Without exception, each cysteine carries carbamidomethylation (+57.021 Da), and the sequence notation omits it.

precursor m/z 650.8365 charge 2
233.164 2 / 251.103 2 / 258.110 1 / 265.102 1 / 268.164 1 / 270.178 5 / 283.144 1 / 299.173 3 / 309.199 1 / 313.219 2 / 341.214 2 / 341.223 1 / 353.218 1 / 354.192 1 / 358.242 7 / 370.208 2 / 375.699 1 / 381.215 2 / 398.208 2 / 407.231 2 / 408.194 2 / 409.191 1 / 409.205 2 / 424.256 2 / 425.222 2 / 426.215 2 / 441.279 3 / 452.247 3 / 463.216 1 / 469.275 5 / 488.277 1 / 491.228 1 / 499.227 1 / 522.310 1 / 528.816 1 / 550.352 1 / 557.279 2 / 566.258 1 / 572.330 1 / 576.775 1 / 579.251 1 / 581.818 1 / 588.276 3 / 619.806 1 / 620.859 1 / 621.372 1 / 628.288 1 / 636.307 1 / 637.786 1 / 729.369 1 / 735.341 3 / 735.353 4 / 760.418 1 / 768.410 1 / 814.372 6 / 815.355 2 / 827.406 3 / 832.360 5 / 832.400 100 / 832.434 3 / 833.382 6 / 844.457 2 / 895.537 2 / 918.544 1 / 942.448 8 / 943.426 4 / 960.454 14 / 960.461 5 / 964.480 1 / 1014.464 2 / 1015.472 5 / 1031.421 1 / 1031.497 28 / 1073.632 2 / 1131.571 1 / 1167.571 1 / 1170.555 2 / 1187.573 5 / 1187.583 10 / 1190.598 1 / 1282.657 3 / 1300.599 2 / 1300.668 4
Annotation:
mz,ion
425.222,y3 +SYR
588.276,y4 +Y
735.341,y5 +F
832.400,y6 +P
960.454,y7 +Q
1031.497,y8 +A
1187.583,y10 +GV
270.178,b3 +IGV
341.214,b4 +A
469.275,b5 +Q
408.194,y3-NH3
814.372,y6-H2O
942.448,y7-H2O
943.426,y7-NH3
1014.464,y8-NH3
557.279,y9-NH3++
1170.555,y10-NH3
452.247,b5-NH3
441.279,a5
1300.668,p
251.103,int. YS
299.173,int. VAQ
Shortlist: {"IGVAQPFYSYR": "99%"}
Mods: none
Chemical formula: C62H89N15O16
Precursor mass error: -2.1 ppm
Intensity explained: 65%
Protein match: Arginine N-succinyltransferase, beta chain (CCNA_00617, A0A0H3C7E0)
Observed mass: 1299.658 Da
Stretches of unproven order: G2-V3, S9-R11

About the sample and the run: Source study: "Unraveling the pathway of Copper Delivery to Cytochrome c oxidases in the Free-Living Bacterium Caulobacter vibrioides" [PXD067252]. The sample was obtained from Caulobacter vibrioides NA1000. Sample details: strain: NA1000; material: whole cells. Digest: trypsin. Which instrument? timsTOF Pro.